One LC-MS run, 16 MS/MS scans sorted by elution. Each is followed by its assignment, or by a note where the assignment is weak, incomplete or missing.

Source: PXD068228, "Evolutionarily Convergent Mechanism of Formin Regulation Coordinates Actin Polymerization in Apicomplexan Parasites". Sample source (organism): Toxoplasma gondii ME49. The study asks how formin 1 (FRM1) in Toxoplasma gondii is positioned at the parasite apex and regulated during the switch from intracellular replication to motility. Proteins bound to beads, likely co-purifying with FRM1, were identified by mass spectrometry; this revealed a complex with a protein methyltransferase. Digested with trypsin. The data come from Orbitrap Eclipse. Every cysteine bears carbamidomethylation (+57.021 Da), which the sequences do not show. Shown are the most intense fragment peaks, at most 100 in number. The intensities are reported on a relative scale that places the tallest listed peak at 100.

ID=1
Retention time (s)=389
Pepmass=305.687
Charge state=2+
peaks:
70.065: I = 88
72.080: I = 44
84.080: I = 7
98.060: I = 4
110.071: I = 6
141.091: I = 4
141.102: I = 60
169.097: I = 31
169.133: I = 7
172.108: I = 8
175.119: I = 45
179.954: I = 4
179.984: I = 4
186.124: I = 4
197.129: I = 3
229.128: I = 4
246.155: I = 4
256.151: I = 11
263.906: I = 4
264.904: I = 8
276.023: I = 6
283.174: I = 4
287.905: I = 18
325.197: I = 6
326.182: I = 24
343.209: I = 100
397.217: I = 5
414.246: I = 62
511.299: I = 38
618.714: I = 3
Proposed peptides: unassigned

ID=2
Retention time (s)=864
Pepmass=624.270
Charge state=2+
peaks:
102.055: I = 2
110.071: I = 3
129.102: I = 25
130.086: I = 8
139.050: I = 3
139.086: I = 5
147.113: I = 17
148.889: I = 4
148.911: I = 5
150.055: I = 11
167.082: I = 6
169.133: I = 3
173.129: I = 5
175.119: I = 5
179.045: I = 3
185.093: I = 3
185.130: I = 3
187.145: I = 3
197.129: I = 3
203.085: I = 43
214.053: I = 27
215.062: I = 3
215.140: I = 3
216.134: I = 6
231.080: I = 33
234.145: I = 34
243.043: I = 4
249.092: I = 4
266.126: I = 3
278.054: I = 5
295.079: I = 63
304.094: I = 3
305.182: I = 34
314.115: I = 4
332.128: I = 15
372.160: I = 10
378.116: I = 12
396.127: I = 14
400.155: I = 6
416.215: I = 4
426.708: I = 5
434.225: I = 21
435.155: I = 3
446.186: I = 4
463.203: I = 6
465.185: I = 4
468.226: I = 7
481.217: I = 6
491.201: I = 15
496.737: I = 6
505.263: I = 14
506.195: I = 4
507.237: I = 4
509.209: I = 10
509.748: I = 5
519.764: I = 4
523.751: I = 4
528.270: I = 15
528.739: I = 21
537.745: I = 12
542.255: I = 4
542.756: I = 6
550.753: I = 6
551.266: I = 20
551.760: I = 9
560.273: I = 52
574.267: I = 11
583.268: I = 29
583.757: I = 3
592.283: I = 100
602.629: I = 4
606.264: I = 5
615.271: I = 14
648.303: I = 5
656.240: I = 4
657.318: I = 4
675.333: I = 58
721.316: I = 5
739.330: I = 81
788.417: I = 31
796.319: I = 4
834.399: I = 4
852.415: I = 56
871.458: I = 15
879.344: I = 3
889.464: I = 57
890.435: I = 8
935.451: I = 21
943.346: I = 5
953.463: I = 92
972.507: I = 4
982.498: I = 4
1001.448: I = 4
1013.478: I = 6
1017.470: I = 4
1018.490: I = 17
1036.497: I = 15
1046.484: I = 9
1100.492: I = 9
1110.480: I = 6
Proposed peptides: none found

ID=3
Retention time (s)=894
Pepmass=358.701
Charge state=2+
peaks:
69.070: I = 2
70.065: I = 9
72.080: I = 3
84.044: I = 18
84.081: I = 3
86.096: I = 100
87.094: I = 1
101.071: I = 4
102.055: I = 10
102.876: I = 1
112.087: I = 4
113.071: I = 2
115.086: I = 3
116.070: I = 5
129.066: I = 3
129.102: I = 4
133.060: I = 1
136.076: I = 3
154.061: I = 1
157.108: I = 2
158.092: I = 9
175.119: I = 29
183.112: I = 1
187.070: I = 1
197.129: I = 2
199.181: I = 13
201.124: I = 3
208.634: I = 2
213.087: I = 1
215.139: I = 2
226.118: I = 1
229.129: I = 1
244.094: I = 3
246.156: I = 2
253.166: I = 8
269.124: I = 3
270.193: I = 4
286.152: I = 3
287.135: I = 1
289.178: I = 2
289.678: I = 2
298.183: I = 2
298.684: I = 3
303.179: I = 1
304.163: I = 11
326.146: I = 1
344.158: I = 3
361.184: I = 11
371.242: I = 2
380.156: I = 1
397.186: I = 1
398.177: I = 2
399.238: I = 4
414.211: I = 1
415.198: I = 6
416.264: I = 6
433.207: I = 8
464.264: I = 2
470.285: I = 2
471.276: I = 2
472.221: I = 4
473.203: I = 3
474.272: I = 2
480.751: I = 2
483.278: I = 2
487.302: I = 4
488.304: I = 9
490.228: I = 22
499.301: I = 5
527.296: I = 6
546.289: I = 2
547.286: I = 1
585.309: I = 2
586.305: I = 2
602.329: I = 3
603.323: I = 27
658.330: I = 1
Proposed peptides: unidentified

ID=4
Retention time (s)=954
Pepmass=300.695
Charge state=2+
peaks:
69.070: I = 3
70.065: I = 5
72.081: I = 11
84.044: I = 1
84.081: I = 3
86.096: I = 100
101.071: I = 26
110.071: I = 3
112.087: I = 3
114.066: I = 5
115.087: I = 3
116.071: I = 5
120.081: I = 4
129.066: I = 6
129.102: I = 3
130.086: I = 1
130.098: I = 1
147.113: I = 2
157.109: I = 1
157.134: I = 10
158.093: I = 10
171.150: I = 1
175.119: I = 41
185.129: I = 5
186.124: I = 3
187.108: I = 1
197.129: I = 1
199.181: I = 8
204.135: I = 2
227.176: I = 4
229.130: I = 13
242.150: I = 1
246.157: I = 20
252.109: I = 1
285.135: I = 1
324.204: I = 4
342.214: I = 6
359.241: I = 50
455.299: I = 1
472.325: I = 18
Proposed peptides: not identified

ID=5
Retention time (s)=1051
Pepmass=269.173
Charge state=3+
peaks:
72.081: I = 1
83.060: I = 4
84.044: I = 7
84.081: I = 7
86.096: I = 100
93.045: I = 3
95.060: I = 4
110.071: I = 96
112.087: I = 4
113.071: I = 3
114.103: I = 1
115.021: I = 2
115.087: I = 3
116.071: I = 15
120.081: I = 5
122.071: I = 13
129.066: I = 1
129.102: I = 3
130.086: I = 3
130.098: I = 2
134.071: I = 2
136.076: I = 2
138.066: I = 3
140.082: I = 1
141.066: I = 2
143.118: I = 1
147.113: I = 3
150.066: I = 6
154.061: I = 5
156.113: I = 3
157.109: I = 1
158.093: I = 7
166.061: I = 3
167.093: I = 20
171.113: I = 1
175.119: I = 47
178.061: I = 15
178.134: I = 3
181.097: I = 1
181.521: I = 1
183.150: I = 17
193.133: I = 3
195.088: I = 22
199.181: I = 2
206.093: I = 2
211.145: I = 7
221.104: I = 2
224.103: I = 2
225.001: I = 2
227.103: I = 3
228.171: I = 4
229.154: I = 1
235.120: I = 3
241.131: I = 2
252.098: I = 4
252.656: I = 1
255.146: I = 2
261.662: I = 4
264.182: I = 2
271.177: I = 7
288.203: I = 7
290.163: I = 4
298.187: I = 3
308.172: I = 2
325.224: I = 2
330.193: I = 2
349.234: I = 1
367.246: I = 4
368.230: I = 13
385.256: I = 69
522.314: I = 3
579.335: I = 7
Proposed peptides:
1. ILGHPLR: highly likely
PTMs: none | Cleavages seen: 5 of 6 | Taxon: Toxoplasma gondii
Labelled peaks:
mz,ion
86.10,L/I immonium
110.07,H immonium
112.09,R-NH3 immonium
143.12,int. LG-CO
157.11,y1-H2O
158.09,y1-NH3
167.09,int. GH-CO
171.11,int. LG
175.12,y1
183.15,int. PL-CO
193.13,y3++
195.09,int. GH
199.18,a2
211.15,int. PL
235.12,int. HP
261.66,y4++
271.18,y2-NH3
288.20,y2
308.17,int. LGH
367.25,y3-H2O
368.23,y3-NH3
385.26,y3
522.31,y4
579.34,y5

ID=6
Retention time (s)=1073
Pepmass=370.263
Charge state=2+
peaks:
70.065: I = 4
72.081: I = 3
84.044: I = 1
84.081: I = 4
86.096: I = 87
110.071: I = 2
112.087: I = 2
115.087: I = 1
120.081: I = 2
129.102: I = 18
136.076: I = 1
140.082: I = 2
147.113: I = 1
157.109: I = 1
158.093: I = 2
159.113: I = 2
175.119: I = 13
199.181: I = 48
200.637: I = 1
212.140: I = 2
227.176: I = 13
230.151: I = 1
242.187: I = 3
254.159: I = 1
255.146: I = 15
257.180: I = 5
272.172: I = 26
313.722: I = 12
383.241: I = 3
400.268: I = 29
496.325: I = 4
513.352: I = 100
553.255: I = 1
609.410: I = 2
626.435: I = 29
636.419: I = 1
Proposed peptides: unidentified

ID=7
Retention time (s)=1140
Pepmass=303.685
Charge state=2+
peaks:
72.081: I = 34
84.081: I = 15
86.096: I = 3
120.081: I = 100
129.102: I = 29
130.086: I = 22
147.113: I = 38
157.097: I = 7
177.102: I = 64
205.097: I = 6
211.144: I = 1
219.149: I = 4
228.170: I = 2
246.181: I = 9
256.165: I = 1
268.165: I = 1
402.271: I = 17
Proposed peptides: unknown

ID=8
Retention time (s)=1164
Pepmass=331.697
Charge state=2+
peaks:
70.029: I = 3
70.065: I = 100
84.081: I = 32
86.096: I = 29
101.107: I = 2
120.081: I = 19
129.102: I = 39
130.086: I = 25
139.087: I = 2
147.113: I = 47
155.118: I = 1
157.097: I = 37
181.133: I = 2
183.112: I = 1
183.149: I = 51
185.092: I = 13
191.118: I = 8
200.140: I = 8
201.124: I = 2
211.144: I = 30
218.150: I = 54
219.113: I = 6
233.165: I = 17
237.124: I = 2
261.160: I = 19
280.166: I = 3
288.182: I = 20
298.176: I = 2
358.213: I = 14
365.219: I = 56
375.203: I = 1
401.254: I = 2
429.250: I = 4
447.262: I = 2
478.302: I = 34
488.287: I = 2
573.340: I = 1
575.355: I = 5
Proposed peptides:
1. KSAASAK: more likely than not
Labelled peaks:
mz,ion
84.08,K-NH3 immonium
101.11,a1
129.10,y1-H2O
130.09,y1-NH3
147.11,y1
200.14,y2-H2O
201.12,y2-NH3
218.15,y2
358.21,b4
429.25,y5-H2O
447.26,y5

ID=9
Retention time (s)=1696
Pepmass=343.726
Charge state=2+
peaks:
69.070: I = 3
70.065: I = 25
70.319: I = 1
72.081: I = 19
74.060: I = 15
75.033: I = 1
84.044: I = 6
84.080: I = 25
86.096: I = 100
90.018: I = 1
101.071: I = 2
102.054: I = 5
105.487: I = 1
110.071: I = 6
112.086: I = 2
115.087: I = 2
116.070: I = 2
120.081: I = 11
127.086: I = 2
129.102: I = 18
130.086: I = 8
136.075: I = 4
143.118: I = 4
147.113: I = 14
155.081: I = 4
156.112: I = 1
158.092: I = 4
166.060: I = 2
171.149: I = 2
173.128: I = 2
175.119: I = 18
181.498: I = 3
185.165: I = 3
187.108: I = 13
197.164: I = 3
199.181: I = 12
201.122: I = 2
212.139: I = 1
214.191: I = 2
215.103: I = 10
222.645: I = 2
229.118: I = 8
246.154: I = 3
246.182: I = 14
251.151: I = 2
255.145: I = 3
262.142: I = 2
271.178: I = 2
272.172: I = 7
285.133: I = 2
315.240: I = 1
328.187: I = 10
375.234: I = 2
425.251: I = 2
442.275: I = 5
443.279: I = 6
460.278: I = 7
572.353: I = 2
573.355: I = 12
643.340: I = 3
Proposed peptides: not identified

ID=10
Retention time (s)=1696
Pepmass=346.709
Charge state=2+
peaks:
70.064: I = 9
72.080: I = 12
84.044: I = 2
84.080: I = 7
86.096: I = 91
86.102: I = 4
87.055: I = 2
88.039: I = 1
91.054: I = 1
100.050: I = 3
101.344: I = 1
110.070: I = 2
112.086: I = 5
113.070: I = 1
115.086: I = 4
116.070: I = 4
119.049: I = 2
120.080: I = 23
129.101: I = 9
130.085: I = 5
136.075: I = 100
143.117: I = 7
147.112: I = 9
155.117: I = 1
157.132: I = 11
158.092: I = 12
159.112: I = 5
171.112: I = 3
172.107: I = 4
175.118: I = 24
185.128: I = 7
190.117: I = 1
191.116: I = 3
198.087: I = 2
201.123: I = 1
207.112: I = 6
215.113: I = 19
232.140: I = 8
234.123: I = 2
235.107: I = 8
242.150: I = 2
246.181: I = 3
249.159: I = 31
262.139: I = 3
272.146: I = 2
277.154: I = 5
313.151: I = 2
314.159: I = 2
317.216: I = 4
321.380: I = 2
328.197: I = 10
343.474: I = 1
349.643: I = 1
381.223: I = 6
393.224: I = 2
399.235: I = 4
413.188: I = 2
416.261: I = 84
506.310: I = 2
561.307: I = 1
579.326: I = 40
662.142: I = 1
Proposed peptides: no peptide assigned

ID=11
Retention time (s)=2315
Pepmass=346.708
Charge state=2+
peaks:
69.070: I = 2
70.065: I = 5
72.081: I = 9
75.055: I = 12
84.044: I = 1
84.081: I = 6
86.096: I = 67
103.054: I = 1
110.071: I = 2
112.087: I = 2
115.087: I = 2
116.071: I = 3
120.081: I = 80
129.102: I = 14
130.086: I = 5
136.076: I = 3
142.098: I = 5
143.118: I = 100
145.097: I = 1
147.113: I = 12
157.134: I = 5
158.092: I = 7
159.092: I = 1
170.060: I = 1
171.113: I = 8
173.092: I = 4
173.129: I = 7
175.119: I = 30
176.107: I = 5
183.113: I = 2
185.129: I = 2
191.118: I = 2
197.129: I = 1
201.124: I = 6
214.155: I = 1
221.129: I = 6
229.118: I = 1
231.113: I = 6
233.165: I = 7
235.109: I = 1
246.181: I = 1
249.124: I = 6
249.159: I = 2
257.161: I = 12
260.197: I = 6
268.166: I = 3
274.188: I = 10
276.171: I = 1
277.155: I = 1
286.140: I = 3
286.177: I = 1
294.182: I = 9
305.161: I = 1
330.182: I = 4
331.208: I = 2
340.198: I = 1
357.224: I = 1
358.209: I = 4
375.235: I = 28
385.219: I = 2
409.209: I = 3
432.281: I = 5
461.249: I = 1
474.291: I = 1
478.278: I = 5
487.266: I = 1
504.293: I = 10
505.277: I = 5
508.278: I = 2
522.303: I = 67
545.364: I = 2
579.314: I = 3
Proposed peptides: not identified

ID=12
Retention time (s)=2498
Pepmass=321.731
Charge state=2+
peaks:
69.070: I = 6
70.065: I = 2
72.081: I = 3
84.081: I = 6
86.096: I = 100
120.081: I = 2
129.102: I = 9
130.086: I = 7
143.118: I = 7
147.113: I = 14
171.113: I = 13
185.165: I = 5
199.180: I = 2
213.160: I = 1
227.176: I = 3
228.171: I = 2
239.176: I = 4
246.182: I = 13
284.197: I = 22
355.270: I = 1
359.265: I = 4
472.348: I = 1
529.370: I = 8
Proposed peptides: unidentified

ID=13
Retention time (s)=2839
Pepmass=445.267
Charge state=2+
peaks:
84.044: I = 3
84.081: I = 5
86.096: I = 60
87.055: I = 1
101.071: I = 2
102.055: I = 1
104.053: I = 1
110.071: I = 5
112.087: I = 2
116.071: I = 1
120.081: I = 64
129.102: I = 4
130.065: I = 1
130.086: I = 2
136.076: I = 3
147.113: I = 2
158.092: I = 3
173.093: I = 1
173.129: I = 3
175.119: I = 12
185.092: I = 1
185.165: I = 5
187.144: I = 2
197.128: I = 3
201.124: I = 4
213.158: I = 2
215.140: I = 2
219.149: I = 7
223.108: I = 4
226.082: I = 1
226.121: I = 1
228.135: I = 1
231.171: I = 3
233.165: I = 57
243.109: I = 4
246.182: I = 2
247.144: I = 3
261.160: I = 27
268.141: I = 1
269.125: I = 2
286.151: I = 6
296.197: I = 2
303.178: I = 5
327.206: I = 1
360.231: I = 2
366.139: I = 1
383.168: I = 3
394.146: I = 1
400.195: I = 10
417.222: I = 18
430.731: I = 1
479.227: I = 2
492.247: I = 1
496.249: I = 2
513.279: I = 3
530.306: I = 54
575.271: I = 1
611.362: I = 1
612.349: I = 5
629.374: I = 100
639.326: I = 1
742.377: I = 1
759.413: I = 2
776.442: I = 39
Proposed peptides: unassigned

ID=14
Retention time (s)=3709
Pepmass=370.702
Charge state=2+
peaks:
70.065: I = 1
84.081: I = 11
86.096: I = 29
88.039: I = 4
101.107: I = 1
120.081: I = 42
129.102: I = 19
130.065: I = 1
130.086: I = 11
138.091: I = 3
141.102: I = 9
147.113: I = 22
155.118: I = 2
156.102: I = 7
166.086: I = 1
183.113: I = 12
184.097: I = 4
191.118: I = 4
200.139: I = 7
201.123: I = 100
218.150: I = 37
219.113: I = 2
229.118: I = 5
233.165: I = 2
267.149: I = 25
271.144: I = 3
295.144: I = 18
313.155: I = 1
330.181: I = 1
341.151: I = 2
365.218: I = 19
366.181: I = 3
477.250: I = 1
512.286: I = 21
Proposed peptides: not identified

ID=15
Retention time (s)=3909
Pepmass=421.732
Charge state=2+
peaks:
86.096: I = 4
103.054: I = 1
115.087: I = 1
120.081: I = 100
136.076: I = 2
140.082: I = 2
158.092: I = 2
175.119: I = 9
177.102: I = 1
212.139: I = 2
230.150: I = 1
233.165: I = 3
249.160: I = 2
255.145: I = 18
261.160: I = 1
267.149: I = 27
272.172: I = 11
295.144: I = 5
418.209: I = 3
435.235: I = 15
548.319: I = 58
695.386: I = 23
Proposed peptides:
1. FPPAASPR: less likely
Labelled peaks:
mz,ion
120.08,F immonium
158.09,y1-NH3
175.12,y1
255.15,y2-NH3
272.17,y2
695.39,y7

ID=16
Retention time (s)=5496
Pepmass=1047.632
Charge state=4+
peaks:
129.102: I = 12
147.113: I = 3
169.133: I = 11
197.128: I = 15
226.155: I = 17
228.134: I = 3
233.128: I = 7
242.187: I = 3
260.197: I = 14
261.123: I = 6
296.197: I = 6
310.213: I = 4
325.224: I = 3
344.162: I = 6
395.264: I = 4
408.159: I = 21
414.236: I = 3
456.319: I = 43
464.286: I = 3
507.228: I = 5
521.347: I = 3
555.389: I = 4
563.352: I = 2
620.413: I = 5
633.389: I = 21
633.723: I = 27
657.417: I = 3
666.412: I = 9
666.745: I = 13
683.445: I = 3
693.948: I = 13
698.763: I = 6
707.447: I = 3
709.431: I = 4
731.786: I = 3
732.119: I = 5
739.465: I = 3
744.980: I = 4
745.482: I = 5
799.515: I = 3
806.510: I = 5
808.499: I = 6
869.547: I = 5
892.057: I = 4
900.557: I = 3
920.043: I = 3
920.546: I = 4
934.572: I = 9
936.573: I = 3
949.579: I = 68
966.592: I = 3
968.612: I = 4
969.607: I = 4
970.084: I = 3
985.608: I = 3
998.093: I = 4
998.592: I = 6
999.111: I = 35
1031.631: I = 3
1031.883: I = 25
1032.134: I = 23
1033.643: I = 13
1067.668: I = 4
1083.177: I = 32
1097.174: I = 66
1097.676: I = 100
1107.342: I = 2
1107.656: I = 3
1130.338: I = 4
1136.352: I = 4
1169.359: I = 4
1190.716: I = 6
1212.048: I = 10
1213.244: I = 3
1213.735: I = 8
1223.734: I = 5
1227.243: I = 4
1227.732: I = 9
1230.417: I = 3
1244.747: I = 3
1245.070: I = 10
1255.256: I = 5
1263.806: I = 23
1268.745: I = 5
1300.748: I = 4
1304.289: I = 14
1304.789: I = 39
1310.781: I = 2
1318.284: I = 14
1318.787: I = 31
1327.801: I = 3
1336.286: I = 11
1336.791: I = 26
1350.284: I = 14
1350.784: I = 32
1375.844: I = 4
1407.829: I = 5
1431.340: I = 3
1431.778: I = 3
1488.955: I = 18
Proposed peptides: unidentified